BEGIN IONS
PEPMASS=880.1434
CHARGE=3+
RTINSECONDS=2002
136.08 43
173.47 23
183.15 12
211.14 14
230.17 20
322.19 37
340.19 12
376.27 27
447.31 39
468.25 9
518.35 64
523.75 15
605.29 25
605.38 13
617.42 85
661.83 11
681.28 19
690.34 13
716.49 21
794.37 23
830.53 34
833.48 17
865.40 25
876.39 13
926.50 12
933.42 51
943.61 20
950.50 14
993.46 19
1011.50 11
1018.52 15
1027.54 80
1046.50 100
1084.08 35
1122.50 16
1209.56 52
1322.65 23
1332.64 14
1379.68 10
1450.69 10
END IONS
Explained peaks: b7+ 1046.50, y4+ 617.42, y3+ 518.35, b8+ 1209.56, b6+ 933.42, imm Y 136.08, y2+ 447.31, y6+ 830.53, y1+ 376.27, b9+ 1322.65, y5+ 716.49, intact tag 230.17, y7+ 943.61, b5+ 876.39, b10+ 1379.68, b11+ 1450.69
Putative IDs: {"[TMT6plex]-C[Carbamidomethyl]LDEEGLYLGASSALNVVAAK[TMT6plex]": "99%"}
Mods: a TMT 6/10/11-plex tag on the N-terminus, carbamidomethylation on C1 and a TMT 6/10/11-plex tag on K21 | From protein: Cysteine synthase 1 (CTHT_0069910, G0SHG2) | Measured neutral mass: 2637.408 Da | Residues whose order the peaks leave open: C1-E5, S12-A14

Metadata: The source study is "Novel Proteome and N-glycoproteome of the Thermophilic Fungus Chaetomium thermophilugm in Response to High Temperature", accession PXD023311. The sample material stems from Thermochaetoides thermophila. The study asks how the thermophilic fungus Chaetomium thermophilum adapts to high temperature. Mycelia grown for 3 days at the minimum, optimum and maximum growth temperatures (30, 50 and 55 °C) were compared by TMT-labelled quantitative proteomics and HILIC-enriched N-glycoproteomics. Conditions of this sample: strain: CGMCC 3.17990; material: mycelium; medium: CCM medium; time: 3 days growth; temperature: 30, 50 and 55 °C mixed in one TMT set; fraction: 6. The sample was digested using trypsin. Acquisition: HCD on Q Exactive Plus.